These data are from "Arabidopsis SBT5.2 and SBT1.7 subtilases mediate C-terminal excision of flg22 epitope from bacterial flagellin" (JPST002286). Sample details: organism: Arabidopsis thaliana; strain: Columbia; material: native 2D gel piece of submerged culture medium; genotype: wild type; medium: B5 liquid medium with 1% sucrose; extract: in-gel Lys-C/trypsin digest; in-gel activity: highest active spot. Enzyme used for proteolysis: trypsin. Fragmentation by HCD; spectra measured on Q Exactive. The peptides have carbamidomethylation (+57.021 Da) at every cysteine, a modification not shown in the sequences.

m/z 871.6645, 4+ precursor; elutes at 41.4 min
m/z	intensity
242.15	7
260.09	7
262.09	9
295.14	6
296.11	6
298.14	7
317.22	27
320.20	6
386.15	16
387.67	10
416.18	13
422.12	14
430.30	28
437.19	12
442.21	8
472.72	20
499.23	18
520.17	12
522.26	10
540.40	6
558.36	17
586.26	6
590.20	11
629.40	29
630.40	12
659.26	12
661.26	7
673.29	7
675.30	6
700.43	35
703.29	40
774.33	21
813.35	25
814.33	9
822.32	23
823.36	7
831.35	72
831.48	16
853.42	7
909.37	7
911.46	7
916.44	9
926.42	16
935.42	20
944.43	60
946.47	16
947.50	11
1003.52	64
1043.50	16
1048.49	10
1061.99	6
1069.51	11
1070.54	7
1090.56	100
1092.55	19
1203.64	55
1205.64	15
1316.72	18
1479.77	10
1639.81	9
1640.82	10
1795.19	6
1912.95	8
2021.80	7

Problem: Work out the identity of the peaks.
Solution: y3 +GIK = 317.22 | y4 +L = 430.30 | y5 +Q = 558.36 | y6 +A = 629.40 | y7 +A = 700.43 | y8 +M = 831.48 | y10 +GD = 1003.52 | y11 +S = 1090.56 | y12 +L = 1203.64 | y13 +L = 1316.72 | y14 +Y = 1479.77 | y15 +C = 1639.81 | y17 +CL = 1912.95 | y19++ +PQ = 1069.51 | b2 +TC = 262.09 | b3 +C = 422.12 | b5 +PA = 590.20 | b6 +L = 703.29 | b7 +A = 774.33 | b8 +G = 831.35 | b9 +L = 944.43 | b10 +V = 1043.50 | b8-H2O = 813.35 | b9-H2O = 926.42 | a6 = 675.30 | a9 = 916.44 | QL internal = 242.15 | SGD internal = 260.09 | PQC internal = 386.15 | LCY internal = 437.19 | CPAL internal = 442.21 | PQCLC internal = 659.26 | PQCLCY internal = 822.32

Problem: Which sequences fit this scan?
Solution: TCCPALAGLVESSPQCLCYLLSGDMAAQLGIK (confidence 99%)

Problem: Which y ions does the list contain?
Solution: y3, y4, y5, y6, y7, y8, y10, y11, y12, y13, y14, y15, y17 and y19.